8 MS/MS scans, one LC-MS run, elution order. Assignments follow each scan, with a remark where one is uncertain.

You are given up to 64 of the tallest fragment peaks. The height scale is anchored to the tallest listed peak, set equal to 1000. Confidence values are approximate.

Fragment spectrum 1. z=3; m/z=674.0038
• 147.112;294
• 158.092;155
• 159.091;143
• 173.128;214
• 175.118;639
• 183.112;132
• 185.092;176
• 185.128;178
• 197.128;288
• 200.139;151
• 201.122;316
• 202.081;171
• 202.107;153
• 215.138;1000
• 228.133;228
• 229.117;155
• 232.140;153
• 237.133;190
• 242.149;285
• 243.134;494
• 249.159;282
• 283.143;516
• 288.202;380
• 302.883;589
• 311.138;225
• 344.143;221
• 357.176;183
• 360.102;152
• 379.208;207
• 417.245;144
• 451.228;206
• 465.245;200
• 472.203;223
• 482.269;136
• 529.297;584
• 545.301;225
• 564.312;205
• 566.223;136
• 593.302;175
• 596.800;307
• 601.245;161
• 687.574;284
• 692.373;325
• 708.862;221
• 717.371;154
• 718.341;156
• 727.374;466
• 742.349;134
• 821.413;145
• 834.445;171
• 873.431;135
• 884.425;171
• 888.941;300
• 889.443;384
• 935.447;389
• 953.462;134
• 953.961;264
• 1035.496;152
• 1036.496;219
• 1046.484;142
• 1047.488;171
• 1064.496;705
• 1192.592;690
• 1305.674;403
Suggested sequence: LEDDLQIKENEFQELR isolated at M+1 (prob. 0.99)
Formula: C87H139N23O32
Theoretical neutral mass: 2017.9956 Da
Assigned peaks:
• 147.112;294 "unknown"
• 158.092;155 "y1-NH3"
• 159.091;143 "unknown"
• 173.128;214 "unknown"
• 175.118;639 "y1"
• 183.112;132 "unknown"
• 185.092;176 "unknown"
• 185.128;178 "unknown"
• 197.128;288 "unknown"
• 200.139;151 "unknown"
• 201.122;316 "internal-DL-CO"
• 202.081;171 "unknown"
• 202.107;153 "unknown"
• 215.138;1000 "a2"
• 228.133;228 "unknown"
• 229.117;155 "internal-DL"
• 232.140;153 "unknown"
• 237.133;190 "unknown"
• 242.149;285 "internal-LQ"
• 243.134;494 "b2"
• 249.159;282 "unknown"
• 283.143;516 "unknown"
• 288.202;380 "y2"
• 302.883;589 "unknown"
• 311.138;225 "unknown"
• 344.143;221 "internal-DDL"
• 357.176;183 "internal-DLQ"
• 360.102;152 "internal-EDD"
• 379.208;207 "unknown"
• 417.245;144 "y3"
• 451.228;206 "unknown"
• 465.245;200 "unknown"
• 472.203;223 "internal-DDLQ"
• 482.269;136 "unknown"
• 529.297;584 "unknown"
• 545.301;225 "y4"
• 564.312;205 "unknown"
• 566.223;136 "unknown"
• 593.302;175 "unknown"
• 596.800;307 "y9++"
• 601.245;161 "unknown"
• 687.574;284 "unknown"
• 692.373;325 "y5"
• 708.862;221 "y11-NH3++"
• 717.371;154 "y11++"
• 718.341;156 "unknown"
• 727.374;466 "unknown"
• 742.349;134 "unknown"
• 821.413;145 "y6"
• 834.445;171 "unknown"
• 873.431;135 "unknown"
• 884.425;171 "unknown"
• 888.941;300 "y14++"
• 889.443;384 "y14++ M+1"
• 935.447;389 "y7"
• 953.462;134 "y15++"
• 953.961;264 "y15++ M+1"
• 1035.496;152 "unknown"
• 1036.496;219 "unknown"
• 1046.484;142 "y8-H2O"
• 1047.488;171 "y8-H2O M+1"
• 1064.496;705 "y8"
• 1192.592;690 "y9"
• 1305.674;403 "y10"

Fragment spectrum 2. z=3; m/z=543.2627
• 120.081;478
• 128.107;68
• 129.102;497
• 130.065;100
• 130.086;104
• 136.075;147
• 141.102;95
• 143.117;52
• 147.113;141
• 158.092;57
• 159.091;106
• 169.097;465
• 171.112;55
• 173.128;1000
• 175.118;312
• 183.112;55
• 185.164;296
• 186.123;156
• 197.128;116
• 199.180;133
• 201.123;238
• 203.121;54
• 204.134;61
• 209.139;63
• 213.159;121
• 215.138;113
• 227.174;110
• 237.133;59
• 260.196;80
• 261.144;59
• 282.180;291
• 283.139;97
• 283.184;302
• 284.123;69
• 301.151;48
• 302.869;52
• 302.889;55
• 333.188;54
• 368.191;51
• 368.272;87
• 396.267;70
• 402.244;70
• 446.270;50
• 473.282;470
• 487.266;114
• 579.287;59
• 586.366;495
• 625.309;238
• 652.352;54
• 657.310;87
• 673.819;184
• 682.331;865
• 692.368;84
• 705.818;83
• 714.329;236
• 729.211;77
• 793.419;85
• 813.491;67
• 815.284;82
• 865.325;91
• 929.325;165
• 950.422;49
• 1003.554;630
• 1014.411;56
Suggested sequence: SLNSEM[Oxidation]DNILANLR, carrying a sodium ion in place of a proton (+21.982 Da) at an undetermined site (prob. 0.90)
Assigned peaks:
• 120.081;478 "unknown"
• 128.107;68 "unknown"
• 129.102;497 "unknown"
• 130.065;100 "unknown"
• 130.086;104 "unknown"
• 136.075;147 "unknown"
• 141.102;95 "unknown"
• 143.117;52 "unknown"
• 147.113;141 "unknown"
• 158.092;57 "y1-NH3"
• 159.091;106 "unknown"
• 169.097;465 "unknown"
• 171.112;55 "unknown"
• 173.128;1000 "a2"
• 175.118;312 "y1"
• 183.112;55 "b2-H2O"
• 185.164;296 "unknown"
• 186.123;156 "unknown"
• 197.128;116 "unknown"
• 199.180;133 "unknown"
• 201.123;238 "b2"
• 203.121;54 "unknown"
• 204.134;61 "unknown"
• 209.139;63 "unknown"
• 213.159;121 "unknown"
• 215.138;113 "unknown"
• 227.174;110 "unknown"
• 237.133;59 "unknown"
• 260.196;80 "unknown"
• 261.144;59 "unknown"
• 282.180;291 "unknown"
• 283.139;97 "unknown"
• 283.184;302 "unknown"
• 284.123;69 "unknown"
• 301.151;48 "unknown"
• 302.869;52 "unknown"
• 302.889;55 "unknown"
• 333.188;54 "unknown"
• 368.191;51 "unknown"
• 368.272;87 "unknown"
• 396.267;70 "unknown"
• 402.244;70 "y3"
• 446.270;50 "unknown"
• 473.282;470 "y4"
• 487.266;114 "unknown"
• 579.287;59 "unknown"
• 586.366;495 "y5"
• 625.309;238 "y11-CH4SO++"
• 652.352;54 "unknown"
• 657.310;87 "y11++"
• 673.819;184 "unknown"
• 682.331;865 "y12-CH4SO++"
• 692.368;84 "unknown"
• 705.818;83 "y12-NH3++"
• 714.329;236 "y12++"
• 729.211;77 "unknown"
• 793.419;85 "unknown"
• 813.491;67 "y7"
• 815.284;82 "b7"
• 865.325;91 "b8-CH4SO"
• 929.325;165 "b8"
• 950.422;49 "unknown"
• 1003.554;630 "unknown"
• 1014.411;56 "unknown"

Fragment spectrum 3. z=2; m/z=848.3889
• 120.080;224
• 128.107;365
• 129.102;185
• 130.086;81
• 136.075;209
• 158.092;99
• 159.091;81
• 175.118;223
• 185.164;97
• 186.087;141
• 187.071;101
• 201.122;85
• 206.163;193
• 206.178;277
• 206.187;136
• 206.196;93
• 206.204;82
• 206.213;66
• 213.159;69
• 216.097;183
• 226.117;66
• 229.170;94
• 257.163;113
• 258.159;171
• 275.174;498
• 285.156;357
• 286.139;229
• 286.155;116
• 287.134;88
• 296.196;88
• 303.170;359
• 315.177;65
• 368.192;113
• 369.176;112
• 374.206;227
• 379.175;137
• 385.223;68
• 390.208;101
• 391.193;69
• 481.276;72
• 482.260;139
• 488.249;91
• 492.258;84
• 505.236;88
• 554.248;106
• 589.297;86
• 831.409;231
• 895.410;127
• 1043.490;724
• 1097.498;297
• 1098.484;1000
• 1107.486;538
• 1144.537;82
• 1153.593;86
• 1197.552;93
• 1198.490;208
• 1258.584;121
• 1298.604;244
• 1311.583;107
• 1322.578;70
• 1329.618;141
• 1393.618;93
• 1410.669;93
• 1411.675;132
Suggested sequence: [Acetyl]-IFANTPDSGC[Carbamidomethyl]VLGM[Oxidation]R (prob. 0.85)
Formula: C71H114N20O24S2
Theoretical neutral mass: 1694.7756 Da
Assigned peaks:
• 120.080;224 "imm(F)"
• 128.107;365 "a1"
• 129.102;185 "unknown"
• 130.086;81 "unknown"
• 136.075;209 "unknown"
• 158.092;99 "y1-NH3"
• 159.091;81 "unknown"
• 175.118;223 "y1"
• 185.164;97 "unknown"
• 186.087;141 "unknown"
• 187.071;101 "unknown"
• 201.122;85 "unknown"
• 206.163;193 "unknown"
• 206.178;277 "unknown"
• 206.187;136 "unknown"
• 206.196;93 "unknown"
• 206.204;82 "unknown"
• 206.213;66 "unknown"
• 213.159;69 "unknown"
• 216.097;183 "unknown"
• 226.117;66 "unknown"
• 229.170;94 "unknown"
• 257.163;113 "unknown"
• 258.159;171 "unknown"
• 275.174;498 "a2"
• 285.156;357 "b2-H2O"
• 286.139;229 "unknown"
• 286.155;116 "unknown"
• 287.134;88 "internal-ANT"
• 296.196;88 "unknown"
• 303.170;359 "b2"
• 315.177;65 "y3-CH4SO"
• 368.192;113 "unknown"
• 369.176;112 "unknown"
• 374.206;227 "b3"
• 379.175;137 "y3"
• 385.223;68 "unknown"
• 390.208;101 "unknown"
• 391.193;69 "unknown"
• 481.276;72 "unknown"
• 482.260;139 "unknown"
• 488.249;91 "b4"
• 492.258;84 "y4"
• 505.236;88 "unknown"
• 554.248;106 "y10++"
• 589.297;86 "b5"
• 831.409;231 "y8-CH4SO"
• 895.410;127 "y8"
• 1043.490;724 "y10-CH4SO"
• 1097.498;297 "unknown"
• 1098.484;1000 "unknown"
• 1107.486;538 "y10"
• 1144.537;82 "y11-CH4SO"
• 1153.593;86 "unknown"
• 1197.552;93 "unknown"
• 1198.490;208 "unknown"
• 1258.584;121 "y12-CH4SO"
• 1298.604;244 "unknown"
• 1311.583;107 "unknown"
• 1322.578;70 "y12"
• 1329.618;141 "y13-CH4SO"
• 1393.618;93 "y13"
• 1410.669;93 "unknown"
• 1411.675;132 "unknown"

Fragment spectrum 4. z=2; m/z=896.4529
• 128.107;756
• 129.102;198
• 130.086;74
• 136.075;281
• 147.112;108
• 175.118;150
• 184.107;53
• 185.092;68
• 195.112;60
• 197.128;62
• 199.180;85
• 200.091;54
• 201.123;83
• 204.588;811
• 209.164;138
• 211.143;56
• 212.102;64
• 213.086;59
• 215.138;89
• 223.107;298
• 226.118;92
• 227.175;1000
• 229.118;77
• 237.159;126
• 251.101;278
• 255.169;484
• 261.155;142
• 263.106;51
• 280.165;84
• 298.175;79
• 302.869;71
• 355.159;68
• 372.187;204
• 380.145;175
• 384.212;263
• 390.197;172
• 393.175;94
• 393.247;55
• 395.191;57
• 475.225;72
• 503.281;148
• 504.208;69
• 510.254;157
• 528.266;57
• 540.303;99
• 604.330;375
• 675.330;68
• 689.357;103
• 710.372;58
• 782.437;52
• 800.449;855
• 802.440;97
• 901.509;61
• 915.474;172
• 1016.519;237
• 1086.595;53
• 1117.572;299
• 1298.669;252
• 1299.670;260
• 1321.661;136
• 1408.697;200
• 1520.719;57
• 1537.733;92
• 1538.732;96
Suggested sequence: [Acetyl]-LVESGFTTDPVTIENK (prob. 0.85)
Formula: C79H126N18O29
Theoretical neutral mass: 1790.8938 Da
Assigned peaks:
• 128.107;756 "a1"
• 129.102;198 "y1-H2O"
• 130.086;74 "y1-NH3"
• 136.075;281 "unknown"
• 147.112;108 "y1"
• 175.118;150 "unknown"
• 184.107;53 "unknown"
• 185.092;68 "internal-DP-CO"
• 195.112;60 "unknown"
• 197.128;62 "internal-PV"
• 199.180;85 "unknown"
• 200.091;54 "unknown"
• 201.123;83 "internal-VT"
• 204.588;811 "unknown"
• 209.164;138 "unknown"
• 211.143;56 "unknown"
• 212.102;64 "unknown"
• 213.086;59 "internal-DP"
• 215.138;89 "internal-TI"
• 223.107;298 "unknown"
• 226.118;92 "unknown"
• 227.175;1000 "a2"
• 229.118;77 "internal-VE"
• 237.159;126 "b2-H2O"
• 251.101;278 "unknown"
• 255.169;484 "b2"
• 261.155;142 "y2"
• 263.106;51 "unknown"
• 280.165;84 "internal-PVT-H2O"
• 298.175;79 "internal-PVT"
• 302.869;71 "unknown"
• 355.159;68 "unknown"
• 372.187;204 "y3-H2O"
• 380.145;175 "unknown"
• 384.212;263 "b3"
• 390.197;172 "y3"
• 393.175;94 "internal-SGFT"
• 393.247;55 "unknown"
• 395.191;57 "unknown"
• 475.225;72 "unknown"
• 503.281;148 "y4"
• 504.208;69 "unknown"
• 510.254;157 "b5-H2O"
• 528.266;57 "b5"
• 540.303;99 "internal-PVTIE"
• 604.330;375 "y5"
• 675.330;68 "b6"
• 689.357;103 "unknown"
• 710.372;58 "unknown"
• 782.437;52 "y7-H2O"
• 800.449;855 "y7"
• 802.440;97 "unknown"
• 901.509;61 "unknown"
• 915.474;172 "y8"
• 1016.519;237 "y9"
• 1086.595;53 "unknown"
• 1117.572;299 "y10"
• 1298.669;252 "unknown"
• 1299.670;260 "unknown"
• 1321.661;136 "y12"
• 1408.697;200 "y13"
• 1520.719;57 "y14-NH3"
• 1537.733;92 "y14"
• 1538.732;96 "y14 M+1"

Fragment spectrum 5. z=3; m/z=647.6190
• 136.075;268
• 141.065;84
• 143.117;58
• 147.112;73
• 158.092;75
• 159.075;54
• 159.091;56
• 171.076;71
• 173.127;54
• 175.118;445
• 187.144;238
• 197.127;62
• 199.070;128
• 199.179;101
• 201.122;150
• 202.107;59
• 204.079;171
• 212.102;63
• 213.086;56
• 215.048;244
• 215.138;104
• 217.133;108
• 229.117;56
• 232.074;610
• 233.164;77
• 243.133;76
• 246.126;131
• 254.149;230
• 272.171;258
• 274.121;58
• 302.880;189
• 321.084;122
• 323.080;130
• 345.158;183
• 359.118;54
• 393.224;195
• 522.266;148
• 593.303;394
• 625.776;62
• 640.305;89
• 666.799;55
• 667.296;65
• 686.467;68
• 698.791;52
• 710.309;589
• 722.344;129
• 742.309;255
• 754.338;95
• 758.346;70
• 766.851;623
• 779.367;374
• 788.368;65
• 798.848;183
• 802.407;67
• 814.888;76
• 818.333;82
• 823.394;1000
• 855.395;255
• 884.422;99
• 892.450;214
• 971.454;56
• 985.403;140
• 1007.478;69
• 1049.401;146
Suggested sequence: AC[Carbamidomethyl]LISM[Oxidation]GYDLGEAEFAR + a sodium ion in place of a proton (+21.982 Da) (site open) (prob. 0.90)
Assigned peaks:
• 136.075;268 "imm(Y)"
• 141.065;84 "unknown"
• 143.117;58 "unknown"
• 147.112;73 "unknown"
• 158.092;75 "y1-NH3"
• 159.075;54 "unknown"
• 159.091;56 "unknown"
• 171.076;71 "unknown"
• 173.127;54 "unknown"
• 175.118;445 "y1"
• 187.144;238 "unknown"
• 197.127;62 "unknown"
• 199.070;128 "unknown"
• 199.179;101 "unknown"
• 201.122;150 "unknown"
• 202.107;59 "unknown"
• 204.079;171 "a2"
• 212.102;63 "unknown"
• 213.086;56 "unknown"
• 215.048;244 "unknown"
• 215.138;104 "unknown"
• 217.133;108 "unknown"
• 229.117;56 "unknown"
• 232.074;610 "b2"
• 233.164;77 "unknown"
• 243.133;76 "unknown"
• 246.126;131 "unknown"
• 254.149;230 "unknown"
• 272.171;258 "unknown"
• 274.121;58 "unknown"
• 302.880;189 "unknown"
• 321.084;122 "unknown"
• 323.080;130 "unknown"
• 345.158;183 "b3"
• 359.118;54 "unknown"
• 393.224;195 "y3"
• 522.266;148 "y4"
• 593.303;394 "y5"
• 625.776;62 "unknown"
• 640.305;89 "unknown"
• 666.799;55 "unknown"
• 667.296;65 "unknown"
• 686.467;68 "unknown"
• 698.791;52 "y12++"
• 710.309;589 "y13-CH4SO++"
• 722.344;129 "y6"
• 742.309;255 "y13++"
• 754.338;95 "unknown"
• 758.346;70 "unknown"
• 766.851;623 "y14-CH4SO++"
• 779.367;374 "y7"
• 788.368;65 "unknown"
• 798.848;183 "y14++"
• 802.407;67 "unknown"
• 814.888;76 "unknown"
• 818.333;82 "unknown"
• 823.394;1000 "y15-CH4SO++"
• 855.395;255 "y15++"
• 884.422;99 "unknown"
• 892.450;214 "y8"
• 971.454;56 "unknown"
• 985.403;140 "b9-CH4SO"
• 1007.478;69 "unknown"
• 1049.401;146 "b9"

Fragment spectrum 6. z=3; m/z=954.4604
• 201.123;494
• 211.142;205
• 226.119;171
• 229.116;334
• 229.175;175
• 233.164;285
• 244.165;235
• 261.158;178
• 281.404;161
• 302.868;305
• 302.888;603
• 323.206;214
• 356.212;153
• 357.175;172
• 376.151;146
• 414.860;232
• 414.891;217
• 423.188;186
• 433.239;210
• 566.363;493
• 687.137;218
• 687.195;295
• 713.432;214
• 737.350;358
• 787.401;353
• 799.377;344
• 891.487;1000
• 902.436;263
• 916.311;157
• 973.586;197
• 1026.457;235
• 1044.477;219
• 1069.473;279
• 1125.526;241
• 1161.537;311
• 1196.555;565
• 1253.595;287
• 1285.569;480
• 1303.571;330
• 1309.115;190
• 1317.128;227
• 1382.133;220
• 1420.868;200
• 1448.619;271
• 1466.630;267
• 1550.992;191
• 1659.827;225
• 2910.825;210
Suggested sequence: VEQIAAIAQELNELDYHDAVNVNDR with a sodium ion in place of a proton (+21.982 Da) (unlocalised) (prob. 0.40)
Assigned peaks:
• 201.123;494 "a2"
• 211.142;205 "unknown"
• 226.119;171 "unknown"
• 229.116;334 "b2"
• 229.175;175 "unknown"
• 233.164;285 "unknown"
• 244.165;235 "unknown"
• 261.158;178 "unknown"
• 281.404;161 "unknown"
• 302.868;305 "unknown"
• 302.888;603 "unknown"
• 323.206;214 "unknown"
• 356.212;153 "unknown"
• 357.175;172 "b3"
• 376.151;146 "unknown"
• 414.860;232 "unknown"
• 414.891;217 "unknown"
• 423.188;186 "unknown"
• 433.239;210 "unknown"
• 566.363;493 "unknown"
• 687.137;218 "unknown"
• 687.195;295 "unknown"
• 713.432;214 "unknown"
• 737.350;358 "unknown"
• 787.401;353 "y7"
• 799.377;344 "unknown"
• 891.487;1000 "unknown"
• 902.436;263 "y8"
• 916.311;157 "unknown"
• 973.586;197 "unknown"
• 1026.457;235 "unknown"
• 1044.477;219 "unknown"
• 1069.473;279 "unknown"
• 1125.526;241 "y19++"
• 1161.537;311 "unknown"
• 1196.555;565 "y21++"
• 1253.595;287 "unknown"
• 1285.569;480 "unknown"
• 1303.571;330 "unknown"
• 1309.115;190 "unknown"
• 1317.128;227 "y23++"
• 1382.133;220 "unknown"
• 1420.868;200 "unknown"
• 1448.619;271 "unknown"
• 1466.630;267 "unknown"
• 1550.992;191 "unknown"
• 1659.827;225 "b15"
• 2910.825;210 "unknown"

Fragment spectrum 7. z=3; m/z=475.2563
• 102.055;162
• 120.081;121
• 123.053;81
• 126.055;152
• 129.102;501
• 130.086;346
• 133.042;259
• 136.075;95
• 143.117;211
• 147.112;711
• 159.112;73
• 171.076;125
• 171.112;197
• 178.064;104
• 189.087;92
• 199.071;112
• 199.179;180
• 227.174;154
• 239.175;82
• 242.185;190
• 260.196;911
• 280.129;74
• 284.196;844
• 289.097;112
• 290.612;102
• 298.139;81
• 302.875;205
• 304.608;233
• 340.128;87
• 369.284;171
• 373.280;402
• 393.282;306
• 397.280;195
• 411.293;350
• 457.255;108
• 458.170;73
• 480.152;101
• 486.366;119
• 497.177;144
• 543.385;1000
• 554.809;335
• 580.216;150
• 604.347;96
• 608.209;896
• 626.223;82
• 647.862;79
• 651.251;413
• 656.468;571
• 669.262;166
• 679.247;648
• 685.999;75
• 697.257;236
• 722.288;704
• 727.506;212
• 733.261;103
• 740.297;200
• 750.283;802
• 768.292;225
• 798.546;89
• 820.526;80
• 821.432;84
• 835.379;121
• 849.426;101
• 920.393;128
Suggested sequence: unassigned

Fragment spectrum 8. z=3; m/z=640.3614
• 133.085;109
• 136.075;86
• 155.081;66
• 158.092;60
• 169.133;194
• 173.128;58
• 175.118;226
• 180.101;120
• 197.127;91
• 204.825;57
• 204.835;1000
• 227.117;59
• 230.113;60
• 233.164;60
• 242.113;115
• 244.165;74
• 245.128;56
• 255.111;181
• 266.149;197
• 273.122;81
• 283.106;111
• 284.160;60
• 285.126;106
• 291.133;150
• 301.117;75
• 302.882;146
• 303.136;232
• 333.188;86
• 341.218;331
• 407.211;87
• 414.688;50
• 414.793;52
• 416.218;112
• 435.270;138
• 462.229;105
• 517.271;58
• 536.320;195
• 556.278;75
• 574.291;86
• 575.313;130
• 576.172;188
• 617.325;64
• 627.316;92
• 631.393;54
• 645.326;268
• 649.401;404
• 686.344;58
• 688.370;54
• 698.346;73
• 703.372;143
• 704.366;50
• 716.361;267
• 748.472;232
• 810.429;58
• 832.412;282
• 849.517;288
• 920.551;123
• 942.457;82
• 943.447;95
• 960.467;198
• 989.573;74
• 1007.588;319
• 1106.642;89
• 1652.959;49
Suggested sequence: [Acetyl]-LM[Oxidation]ITGAAPVSATVLTFLR (prob. 0.85)
Formula: C87H147N21O25S
Theoretical neutral mass: 1918.0598 Da
Assigned peaks:
• 133.085;109 "unknown"
• 136.075;86 "unknown"
• 155.081;66 "unknown"
• 158.092;60 "y1-NH3"
• 169.133;194 "unknown"
• 173.128;58 "unknown"
• 175.118;226 "y1"
• 180.101;120 "unknown"
• 197.127;91 "unknown"
• 204.825;57 "unknown"
• 204.835;1000 "unknown"
• 227.117;59 "unknown"
• 230.113;60 "internal-TGA"
• 233.164;60 "unknown"
• 242.113;115 "unknown"
• 244.165;74 "unknown"
• 245.128;56 "unknown"
• 255.111;181 "unknown"
• 266.149;197 "internal-PVS-H2O"
• 273.122;81 "unknown"
• 283.106;111 "unknown"
• 284.160;60 "internal-PVS"
• 285.126;106 "b2-H2O"
• 291.133;150 "unknown"
• 301.117;75 "unknown"
• 302.882;146 "unknown"
• 303.136;232 "b2"
• 333.188;86 "unknown"
• 341.218;331 "unknown"
• 407.211;87 "unknown"
• 414.688;50 "unknown"
• 414.793;52 "unknown"
• 416.218;112 "b3"
• 435.270;138 "y3"
• 462.229;105 "unknown"
• 517.271;58 "b4"
• 536.320;195 "y4"
• 556.278;75 "b5-H2O"
• 574.291;86 "b5"
• 575.313;130 "unknown"
• 576.172;188 "unknown"
• 617.325;64 "unknown"
• 627.316;92 "b6-H2O"
• 631.393;54 "y5-H2O"
• 645.326;268 "b6"
• 649.401;404 "y5"
• 686.344;58 "unknown"
• 688.370;54 "a7"
• 698.346;73 "b7-H2O"
• 703.372;143 "unknown"
• 704.366;50 "unknown"
• 716.361;267 "b7"
• 748.472;232 "y6"
• 810.429;58 "unknown"
• 832.412;282 "unknown"
• 849.517;288 "y7"
• 920.551;123 "y8"
• 942.457;82 "unknown"
• 943.447;95 "unknown"
• 960.467;198 "unknown"
• 989.573;74 "y9-H2O"
• 1007.588;319 "y9"
• 1106.642;89 "y10"
• 1652.959;49 "unknown"

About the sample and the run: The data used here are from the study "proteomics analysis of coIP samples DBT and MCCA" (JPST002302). The sample material stems from Mus musculus. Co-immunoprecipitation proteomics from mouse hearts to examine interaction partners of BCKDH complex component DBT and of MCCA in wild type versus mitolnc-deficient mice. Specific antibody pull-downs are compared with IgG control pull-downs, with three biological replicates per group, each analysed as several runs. Recorded for this sample: genotype: wild type; treatment: anti-MCCA antibody pull-down. Protease used: trypsin. Spectra from Q Exactive, fragmentation method HCD.